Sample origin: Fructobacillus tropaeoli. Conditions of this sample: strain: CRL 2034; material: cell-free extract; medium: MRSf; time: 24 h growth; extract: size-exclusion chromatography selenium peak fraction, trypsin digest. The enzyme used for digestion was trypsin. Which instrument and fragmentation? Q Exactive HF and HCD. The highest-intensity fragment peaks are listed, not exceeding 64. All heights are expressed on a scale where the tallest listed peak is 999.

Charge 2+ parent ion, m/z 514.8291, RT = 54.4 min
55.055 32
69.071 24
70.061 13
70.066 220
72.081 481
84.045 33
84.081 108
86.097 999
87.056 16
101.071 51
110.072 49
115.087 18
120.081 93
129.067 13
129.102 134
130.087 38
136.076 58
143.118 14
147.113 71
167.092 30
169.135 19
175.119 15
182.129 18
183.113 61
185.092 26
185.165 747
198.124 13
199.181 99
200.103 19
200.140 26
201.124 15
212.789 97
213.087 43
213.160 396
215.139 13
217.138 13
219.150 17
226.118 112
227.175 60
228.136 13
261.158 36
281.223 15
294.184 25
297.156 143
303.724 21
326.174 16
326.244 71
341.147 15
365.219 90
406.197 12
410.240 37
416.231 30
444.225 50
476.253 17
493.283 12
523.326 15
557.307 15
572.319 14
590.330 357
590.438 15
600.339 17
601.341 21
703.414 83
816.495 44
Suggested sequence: VIILPQAFK
Confidence in the match: 0.99
Modifications: none
Formula: C51H85N11O11
Theoretical neutral mass: 1027.6430 Da
Precursor neutral mass: 1027.644 Da
Order not shown by the fragments: V1-I2
What each peak is:
86.097 → immonium L/I
185.165 → a2
72.081 → immonium V
213.160 → b2
590.330 → y5
70.066 → immonium P
297.156 → PQA internal
129.102 → y1-18
226.118 → PQ internal
84.081 → immonium K-17
199.181 → II-28 internal
120.081 → immonium F
365.219 → y3
703.414 → y6
147.113 → y1
326.244 → b3
227.175 → II internal
101.071 → immonium Q
444.225 → PQAF internal
816.495 → y7
130.087 → y1-17
410.240 → LPQA internal
84.045 → immonium Q-17
294.184 → y2
200.103 → QA internal
476.253 → y4-17
198.124 → PQ-28 internal
493.283 → y4